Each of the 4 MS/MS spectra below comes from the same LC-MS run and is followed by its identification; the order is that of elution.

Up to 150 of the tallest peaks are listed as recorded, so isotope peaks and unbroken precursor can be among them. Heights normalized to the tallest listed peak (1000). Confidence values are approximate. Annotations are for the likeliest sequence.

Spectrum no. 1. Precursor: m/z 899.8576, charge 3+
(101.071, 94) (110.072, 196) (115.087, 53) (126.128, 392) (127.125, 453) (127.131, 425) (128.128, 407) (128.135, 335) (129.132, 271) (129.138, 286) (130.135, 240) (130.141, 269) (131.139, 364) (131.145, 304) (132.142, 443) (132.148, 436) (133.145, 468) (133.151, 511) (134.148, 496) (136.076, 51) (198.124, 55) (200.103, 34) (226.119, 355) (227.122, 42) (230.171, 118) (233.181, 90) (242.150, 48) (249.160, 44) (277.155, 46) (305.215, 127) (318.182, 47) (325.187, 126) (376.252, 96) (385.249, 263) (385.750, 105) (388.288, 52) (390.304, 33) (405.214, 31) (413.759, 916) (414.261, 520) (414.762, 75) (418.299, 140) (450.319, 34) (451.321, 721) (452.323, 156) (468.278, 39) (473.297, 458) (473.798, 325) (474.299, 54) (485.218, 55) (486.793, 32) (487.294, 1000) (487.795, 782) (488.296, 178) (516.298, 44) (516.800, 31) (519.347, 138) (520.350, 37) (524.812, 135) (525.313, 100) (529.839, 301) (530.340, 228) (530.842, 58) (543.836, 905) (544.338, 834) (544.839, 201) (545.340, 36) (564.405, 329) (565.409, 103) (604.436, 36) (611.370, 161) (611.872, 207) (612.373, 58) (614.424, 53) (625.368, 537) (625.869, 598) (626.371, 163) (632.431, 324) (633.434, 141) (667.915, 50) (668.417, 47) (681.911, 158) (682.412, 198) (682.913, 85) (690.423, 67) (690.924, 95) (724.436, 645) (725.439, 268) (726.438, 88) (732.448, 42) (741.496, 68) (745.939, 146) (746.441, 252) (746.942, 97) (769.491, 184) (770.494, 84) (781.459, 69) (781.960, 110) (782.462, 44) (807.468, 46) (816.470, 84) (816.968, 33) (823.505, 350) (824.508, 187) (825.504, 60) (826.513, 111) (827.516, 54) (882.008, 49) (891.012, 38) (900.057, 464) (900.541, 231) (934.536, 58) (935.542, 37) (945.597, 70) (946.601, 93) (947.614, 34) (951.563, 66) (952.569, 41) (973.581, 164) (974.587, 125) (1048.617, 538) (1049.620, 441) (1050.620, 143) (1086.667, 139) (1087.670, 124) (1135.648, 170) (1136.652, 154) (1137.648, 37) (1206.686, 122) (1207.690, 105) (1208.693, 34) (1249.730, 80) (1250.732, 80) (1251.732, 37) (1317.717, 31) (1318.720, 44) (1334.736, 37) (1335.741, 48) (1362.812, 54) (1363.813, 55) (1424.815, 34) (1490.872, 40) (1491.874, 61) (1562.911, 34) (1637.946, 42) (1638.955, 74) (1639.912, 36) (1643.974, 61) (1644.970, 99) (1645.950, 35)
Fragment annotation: y1 at 451.321 | y2 at 564.405 | y3 at 724.436 | y4 at 823.505 | y5 at 951.563 | y6 at 1048.617 | y6²⁺ at 524.812 | y7 at 1135.648 | y8 at 1206.686 | y9 at 1334.736 | b1 at 418.299 | b2 at 519.347 | b3 at 632.431 | b4 at 769.491 | b4²⁺ at 385.249 | b5 at 826.513 | b5²⁺ at 413.759 | b6 at 973.581 | b6²⁺ at 487.294 | b7 at 1086.667 | b7²⁺ at 543.836 | b8 at 1249.730 | b8²⁺ at 625.368 | b9 at 1362.812 | b9²⁺ at 681.911 | b10 at 1490.872 | b10²⁺ at 745.939 | b11²⁺ at 781.459 | y5-NH3 at 934.536 | y6-NH3²⁺ at 516.298 | y9-NH3 at 1317.717 | b3-H2O at 614.424 | a1 at 390.304 | a3 at 604.436 | a4 at 741.496 | int. PQ-CO at 198.124 | int. QA at 200.103 | int. PQ at 226.119 | int. LQ at 242.150 | int. IY-CO at 249.160 | int. IY at 277.155 | int. GFI at 318.182 | int. PQV at 325.187 | int. YLQ at 405.214 | int. PQVC[Carbamidomethyl] at 485.218 | immonium Q at 101.071 | immonium H at 110.072 | immonium Y at 136.076 | cleaved tag at 305.215 | tag reporter at 126.128 | tag reporter at 127.125 | tag reporter at 127.131 | tag reporter at 128.128 | tag reporter at 128.135 | tag reporter at 129.132 | tag reporter at 129.138 | tag reporter at 130.135 | tag reporter at 130.141 | tag reporter at 131.139 | tag reporter at 131.145 | tag reporter at 132.142 | tag reporter at 132.148 | tag reporter at 133.145 | tag reporter at 133.151 | tag reporter at 134.148 | int. PQ 13C at 227.122 | b4²⁺ 13C at 385.750 | b5²⁺ 13C at 414.261 | b5²⁺ 13C2 at 414.762 | y1 13C at 452.323 | b6²⁺ 13C at 487.795 | b6²⁺ 13C2 at 488.296 | y6-NH3²⁺ 13C at 516.800 | b2 13C at 520.350 | y6²⁺ 13C at 525.313 | b7²⁺ 13C at 544.338 | b7²⁺ 13C2 at 544.839 | b7²⁺ 13C3 at 545.340 | y2 13C at 565.409 | b8²⁺ 13C at 625.869 | b8²⁺ 13C2 at 626.371 | b3 13C at 633.434 | b9²⁺ 13C at 682.412 | b9²⁺ 13C2 at 682.913 | y3 13C at 725.439 | y3 13C2 at 726.438 | b10²⁺ 13C at 746.441 | b10²⁺ 13C2 at 746.942 | b4 13C at 770.494 | b11²⁺ 13C at 781.960 | b11²⁺ 13C2 at 782.462 | y4 13C at 824.508 | y4 13C2 at 825.504 | b5 13C at 827.516 | y5-NH3 13C at 935.542 | y5 13C at 952.569 | b6 13C at 974.587 | y6 13C at 1049.620 | y6 13C2 at 1050.620 | b7 13C at 1087.670 | y7 13C at 1136.652 | y7 13C2 at 1137.648 | y8 13C at 1207.690 | y8 13C2 at 1208.693 | b8 13C at 1250.732 | b8 13C2 at 1251.732 | y9-NH3 13C at 1318.720 | y9 13C at 1335.741 | b9 13C at 1363.813 | b10 13C at 1491.874
Candidate: [TMTpro]-ITLHGFIYLQASPQVC[Carbamidomethyl]LK[TMTpro] as its M+1 isotope - 0.99
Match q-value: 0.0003
Stretches of unproven order: none

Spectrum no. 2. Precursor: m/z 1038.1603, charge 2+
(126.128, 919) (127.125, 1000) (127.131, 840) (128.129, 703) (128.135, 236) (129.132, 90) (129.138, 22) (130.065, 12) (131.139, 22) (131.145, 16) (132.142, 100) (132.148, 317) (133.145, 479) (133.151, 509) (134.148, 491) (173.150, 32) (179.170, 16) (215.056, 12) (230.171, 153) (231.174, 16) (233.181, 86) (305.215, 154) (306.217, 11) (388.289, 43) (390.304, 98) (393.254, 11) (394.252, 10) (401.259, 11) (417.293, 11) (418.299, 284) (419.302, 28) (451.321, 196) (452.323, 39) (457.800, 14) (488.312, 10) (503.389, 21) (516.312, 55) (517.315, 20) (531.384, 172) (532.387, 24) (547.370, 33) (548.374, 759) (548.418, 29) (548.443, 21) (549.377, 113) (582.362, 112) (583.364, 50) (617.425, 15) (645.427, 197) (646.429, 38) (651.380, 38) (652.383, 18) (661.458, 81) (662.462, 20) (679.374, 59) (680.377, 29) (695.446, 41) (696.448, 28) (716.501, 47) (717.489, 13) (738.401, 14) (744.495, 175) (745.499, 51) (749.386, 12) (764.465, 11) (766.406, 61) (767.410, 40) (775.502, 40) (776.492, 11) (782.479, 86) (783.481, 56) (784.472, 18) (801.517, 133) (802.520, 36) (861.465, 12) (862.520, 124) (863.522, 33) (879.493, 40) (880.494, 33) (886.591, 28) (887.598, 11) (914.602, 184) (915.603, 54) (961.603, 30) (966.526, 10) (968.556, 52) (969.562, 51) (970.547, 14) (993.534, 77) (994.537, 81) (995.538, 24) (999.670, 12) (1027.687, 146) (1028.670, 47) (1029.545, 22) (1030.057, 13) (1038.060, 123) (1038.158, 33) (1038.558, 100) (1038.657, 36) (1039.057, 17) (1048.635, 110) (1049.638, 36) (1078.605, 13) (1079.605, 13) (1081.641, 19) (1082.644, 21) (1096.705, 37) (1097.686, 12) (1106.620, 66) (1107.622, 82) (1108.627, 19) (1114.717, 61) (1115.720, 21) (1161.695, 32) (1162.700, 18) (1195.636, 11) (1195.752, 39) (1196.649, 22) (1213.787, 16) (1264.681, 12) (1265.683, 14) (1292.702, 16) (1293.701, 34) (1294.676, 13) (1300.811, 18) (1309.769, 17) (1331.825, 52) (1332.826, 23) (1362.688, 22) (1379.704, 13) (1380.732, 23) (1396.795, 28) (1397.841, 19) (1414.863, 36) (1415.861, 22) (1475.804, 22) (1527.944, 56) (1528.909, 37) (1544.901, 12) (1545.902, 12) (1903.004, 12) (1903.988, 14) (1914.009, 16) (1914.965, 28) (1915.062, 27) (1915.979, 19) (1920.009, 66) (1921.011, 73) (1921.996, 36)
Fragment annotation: y1 at 451.321 | y2 at 548.374 | y3 at 661.458 | y4 at 775.502 | y6 at 961.603 | y7 at 1048.635 | y10 at 1331.825 | b1 at 418.299 | b2 at 531.384 | b3 at 645.427 | b4 at 744.495 | b5 at 801.517 | b6 at 914.602 | b7 at 1027.687 | b8 at 1114.717 | b9 at 1213.787 | b10 at 1300.811 | b11 at 1414.863 | b12 at 1527.944 | y7-NH3²⁺ at 516.312 | y12-NH3²⁺ at 764.465 | b8-H2O at 1096.705 | b8-NH3 at 1097.686 | b11-NH3 at 1397.841 | a1 at 390.304 | a2 at 503.389 | a4 at 716.501 | precursor²⁺ at 1038.158 | cleaved tag at 305.215 | tag reporter at 126.128 | tag reporter at 127.125 | tag reporter at 127.131 | tag reporter at 128.129 | tag reporter at 128.135 | tag reporter at 129.132 | tag reporter at 129.138 | tag reporter at 131.139 | tag reporter at 131.145 | tag reporter at 132.142 | tag reporter at 132.148 | tag reporter at 133.145 | tag reporter at 133.151 | tag reporter at 134.148 | cleaved tag 13C at 306.217 | b1 13C at 419.302 | y1 13C at 452.323 | b2 13C at 532.387 | y2 13C at 549.377 | b3 13C at 646.429 | y3 13C at 662.462 | b4 13C at 745.499 | b5 13C at 802.520 | b6 13C at 915.603 | precursor²⁺ 13C at 1038.657 | y7 13C at 1049.638 | b8 13C at 1115.720 | y10 13C at 1332.826 | b11 13C at 1415.861
Candidate: [TMTpro]-LINVGLISVSNLPK[TMTpro] - 0.99
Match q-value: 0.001
Stretches of unproven order: none

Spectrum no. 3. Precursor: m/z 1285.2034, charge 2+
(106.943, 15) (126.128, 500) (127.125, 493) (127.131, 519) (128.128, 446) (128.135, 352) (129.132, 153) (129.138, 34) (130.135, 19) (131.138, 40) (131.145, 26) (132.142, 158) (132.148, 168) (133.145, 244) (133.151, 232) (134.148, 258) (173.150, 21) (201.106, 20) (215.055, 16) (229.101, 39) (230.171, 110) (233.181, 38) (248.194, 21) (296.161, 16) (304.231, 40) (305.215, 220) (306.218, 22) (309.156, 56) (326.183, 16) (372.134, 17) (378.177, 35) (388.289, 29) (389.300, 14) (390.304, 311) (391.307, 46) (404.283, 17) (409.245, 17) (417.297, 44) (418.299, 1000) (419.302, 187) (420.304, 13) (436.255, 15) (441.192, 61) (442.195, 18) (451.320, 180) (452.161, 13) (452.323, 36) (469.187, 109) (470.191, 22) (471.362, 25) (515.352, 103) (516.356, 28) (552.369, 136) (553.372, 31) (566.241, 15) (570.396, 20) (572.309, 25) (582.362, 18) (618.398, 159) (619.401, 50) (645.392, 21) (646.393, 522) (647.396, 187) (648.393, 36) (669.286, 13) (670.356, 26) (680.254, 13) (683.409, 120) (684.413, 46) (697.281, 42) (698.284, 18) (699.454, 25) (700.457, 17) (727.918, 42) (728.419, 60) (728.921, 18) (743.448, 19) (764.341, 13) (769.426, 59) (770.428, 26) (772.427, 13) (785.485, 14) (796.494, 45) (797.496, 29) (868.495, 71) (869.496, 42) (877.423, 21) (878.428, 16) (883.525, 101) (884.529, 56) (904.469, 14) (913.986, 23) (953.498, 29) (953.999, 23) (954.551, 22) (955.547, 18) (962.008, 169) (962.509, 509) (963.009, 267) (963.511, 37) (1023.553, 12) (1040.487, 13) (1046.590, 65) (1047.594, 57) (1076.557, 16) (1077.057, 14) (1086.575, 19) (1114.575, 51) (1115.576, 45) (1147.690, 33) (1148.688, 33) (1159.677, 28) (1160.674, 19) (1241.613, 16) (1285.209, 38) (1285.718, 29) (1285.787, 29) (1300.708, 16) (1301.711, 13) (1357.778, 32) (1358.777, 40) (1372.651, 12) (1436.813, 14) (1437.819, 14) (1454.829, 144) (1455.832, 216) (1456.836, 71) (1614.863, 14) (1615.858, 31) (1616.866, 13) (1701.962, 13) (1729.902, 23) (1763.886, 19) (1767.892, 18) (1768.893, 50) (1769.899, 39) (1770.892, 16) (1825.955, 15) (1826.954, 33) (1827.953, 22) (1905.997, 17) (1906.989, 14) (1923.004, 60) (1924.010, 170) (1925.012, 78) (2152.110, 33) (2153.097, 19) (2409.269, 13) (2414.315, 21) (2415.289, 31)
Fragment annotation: y1 at 451.320 | y2 at 552.369 | y3 at 683.409 | y4 at 796.494 | y5 at 883.525 | y6 at 1046.590 | y7 at 1159.677 | y9 at 1357.778 | y10 at 1454.829 | y10²⁺ at 727.918 | y11 at 1614.863 | y13 at 1825.955 | y14 at 1923.004 | y14²⁺ at 962.008 | b1 at 418.299 | b2 at 515.352 | b3 at 646.393 | b4 at 743.448 | b6 at 954.551 | b7 at 1114.575 | y10-H2O at 1436.813 | y13-H2O²⁺ at 904.469 | y14-NH3 at 1905.997 | y14-NH3²⁺ at 953.498 | a1 at 390.304 | a3 at 618.398 | a7 at 1086.575 | int. PM-CO at 201.106 | int. PM at 229.101 | int. PPT at 296.161 | int. PPN at 309.156 | int. PNC[Carbamidomethyl] at 372.134 | int. PPTL at 409.245 | int. PPNC[Carbamidomethyl] at 469.187 | int. PPNC[Carbamidomethyl]P at 566.241 | int. PPTLY at 572.309 | int. PMPPNC[Carbamidomethyl] at 697.281 | cleaved tag at 305.215 | tag reporter at 126.128 | tag reporter at 127.125 | tag reporter at 127.131 | tag reporter at 128.128 | tag reporter at 128.135 | tag reporter at 129.132 | tag reporter at 129.138 | tag reporter at 130.135 | tag reporter at 131.138 | tag reporter at 131.145 | tag reporter at 132.142 | tag reporter at 132.148 | tag reporter at 133.145 | tag reporter at 133.151 | tag reporter at 134.148 | cleaved tag 13C at 306.218 | a1 13C at 391.307 | b1 13C at 419.302 | b1 13C2 at 420.304 | y1 13C at 452.323 | int. PPNC[Carbamidomethyl] 13C at 470.191 | b2 13C at 516.356 | y2 13C at 553.372 | a3 13C at 619.401 | b3 13C at 647.396 | b3 13C2 at 648.393 | y3 13C at 684.413 | int. PMPPNC[Carbamidomethyl] 13C at 698.284 | y10²⁺ 13C at 728.419 | y10²⁺ 13C2 at 728.921 | y4 13C at 797.496 | y5 13C at 884.529 | y14-NH3²⁺ 13C at 953.999 | b6 13C at 955.547 | y14²⁺ 13C at 962.509 | y14²⁺ 13C2 at 963.009 | y14²⁺ 13C3 at 963.511 | y6 13C at 1047.594 | b7 13C at 1115.576 | y7 13C at 1160.674 | y9 13C at 1358.777 | y10-H2O 13C at 1437.819 | y10 13C at 1455.832 | y10 13C2 at 1456.836 | y11 13C at 1615.858 | y11 13C2 at 1616.866 | y13 13C at 1826.954 | y13 13C2 at 1827.953 | y14-NH3 13C at 1906.989 | y14 13C at 1924.010 | y14 13C2 at 1925.012
Candidate: [TMTpro]-LPMPPNC[Carbamidomethyl]PPTLYSLMTK[TMTpro] as its M+1 isotope - 0.99
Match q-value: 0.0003
Stretches of unproven order: P5-N6, P9-T10

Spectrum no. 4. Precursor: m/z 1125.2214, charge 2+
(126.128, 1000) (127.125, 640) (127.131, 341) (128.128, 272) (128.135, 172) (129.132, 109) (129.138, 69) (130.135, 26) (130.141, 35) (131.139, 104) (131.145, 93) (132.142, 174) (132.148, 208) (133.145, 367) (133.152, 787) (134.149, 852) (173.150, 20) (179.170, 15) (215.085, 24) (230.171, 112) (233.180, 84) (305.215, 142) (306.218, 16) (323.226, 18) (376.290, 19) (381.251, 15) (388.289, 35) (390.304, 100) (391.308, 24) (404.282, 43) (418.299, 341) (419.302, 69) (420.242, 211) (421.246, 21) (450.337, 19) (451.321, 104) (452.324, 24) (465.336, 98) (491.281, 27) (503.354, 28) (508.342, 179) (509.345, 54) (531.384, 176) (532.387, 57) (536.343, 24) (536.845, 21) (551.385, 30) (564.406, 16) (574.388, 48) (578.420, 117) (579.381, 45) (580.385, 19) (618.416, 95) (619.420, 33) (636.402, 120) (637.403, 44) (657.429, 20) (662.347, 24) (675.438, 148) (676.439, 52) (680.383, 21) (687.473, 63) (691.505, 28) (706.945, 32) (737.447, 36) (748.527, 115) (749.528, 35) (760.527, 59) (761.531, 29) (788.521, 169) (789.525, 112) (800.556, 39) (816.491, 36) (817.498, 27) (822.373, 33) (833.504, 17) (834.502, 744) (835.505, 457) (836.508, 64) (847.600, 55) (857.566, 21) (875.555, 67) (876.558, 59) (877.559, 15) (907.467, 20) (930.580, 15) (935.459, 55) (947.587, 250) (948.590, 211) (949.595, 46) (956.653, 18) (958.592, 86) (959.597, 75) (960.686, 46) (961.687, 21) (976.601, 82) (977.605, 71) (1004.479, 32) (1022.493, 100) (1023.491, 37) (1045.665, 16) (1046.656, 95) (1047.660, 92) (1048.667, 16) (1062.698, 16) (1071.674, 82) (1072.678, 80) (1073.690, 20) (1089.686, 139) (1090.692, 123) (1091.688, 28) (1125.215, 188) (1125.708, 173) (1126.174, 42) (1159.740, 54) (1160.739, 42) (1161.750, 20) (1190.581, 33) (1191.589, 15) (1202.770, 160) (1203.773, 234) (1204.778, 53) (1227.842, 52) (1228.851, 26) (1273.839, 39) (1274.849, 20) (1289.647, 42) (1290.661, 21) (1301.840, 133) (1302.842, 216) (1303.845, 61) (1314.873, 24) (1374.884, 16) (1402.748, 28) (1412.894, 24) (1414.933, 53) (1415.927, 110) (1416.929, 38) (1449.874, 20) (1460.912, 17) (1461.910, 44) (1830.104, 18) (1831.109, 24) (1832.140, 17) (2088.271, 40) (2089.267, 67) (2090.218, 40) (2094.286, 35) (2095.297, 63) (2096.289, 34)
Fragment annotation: y1 at 451.321 | y2 at 508.342 | y3 at 579.381 | y4 at 636.402 | y5 at 737.447 | y6 at 834.502 | y7 at 947.587 | y8 at 1046.656 | y9 at 1159.740 | y12 at 1460.912 | b1 at 418.299 | b2 at 531.384 | b3 at 618.416 | b4 at 675.438 | b5 at 788.521 | b6 at 875.555 | b7 at 976.601 | b8 at 1089.686 | b9 at 1202.770 | b10 at 1301.840 | b11 at 1414.933 | y6-H2O at 816.491 | b4-H2O at 657.429 | b7-H2O at 958.592 | b8-H2O at 1071.674 | a1 at 390.304 | a5 at 760.527 | a10 at 1273.839 | cleaved tag at 305.215 | tag reporter at 126.128 | tag reporter at 127.125 | tag reporter at 127.131 | tag reporter at 128.128 | tag reporter at 128.135 | tag reporter at 129.132 | tag reporter at 129.138 | tag reporter at 130.135 | tag reporter at 130.141 | tag reporter at 131.139 | tag reporter at 131.145 | tag reporter at 132.142 | tag reporter at 132.148 | tag reporter at 133.145 | tag reporter at 133.152 | tag reporter at 134.149 | cleaved tag 13C at 306.218 | a1 13C at 391.308 | b1 13C at 419.302 | y1 13C at 452.324 | y2 13C at 509.345 | b2 13C at 532.387 | y3 13C at 580.385 | b3 13C at 619.420 | y4 13C at 637.403 | b4 13C at 676.439 | a5 13C at 761.531 | b5 13C at 789.525 | y6-H2O 13C at 817.498 | y6 13C at 835.505 | y6 13C2 at 836.508 | b6 13C at 876.558 | b6 13C2 at 877.559 | y7 13C at 948.590 | y7 13C2 at 949.595 | b7-H2O 13C at 959.597 | b7 13C at 977.605 | y8 13C at 1047.660 | y8 13C2 at 1048.667 | b8-H2O 13C at 1072.678 | b8-H2O 13C2 at 1073.690 | b8 13C at 1090.692 | b8 13C2 at 1091.688 | y9 13C at 1160.739 | y9 13C2 at 1161.750 | b9 13C at 1203.773 | b9 13C2 at 1204.778 | a10 13C at 1274.849 | b10 13C at 1302.842 | b10 13C2 at 1303.845 | b11 13C at 1415.927 | b11 13C2 at 1416.929 | y12 13C at 1461.910
Candidate: [TMTpro]-ILSGISTLLVLPTGAGK[TMTpro] as its M+1 isotope - 0.90
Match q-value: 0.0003
Stretches of unproven order: none

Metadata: Taxonomy: Homo sapiens. Thermal proteome profiling of 20 childhood B cell precursor acute lymphoblastic leukemia cell lines was used to detect functional proteoform groups from peptide melting curves and to link proteoform thermal stability to drug sensitivity. Each TMTpro 16-plex set combines eight heating temperatures (41–63 °C) of two cell lines and was deeply fractionated by HiRIEF before LC-MS/MS. Sample details: material: cells; health: childhood B cell precursor acute lymphoblastic leukemia; extract: soluble protein after heat treatment; fraction: 56. For digestion, trypsin was used. Spectra were recorded on Q Exactive HF using HCD fragmentation.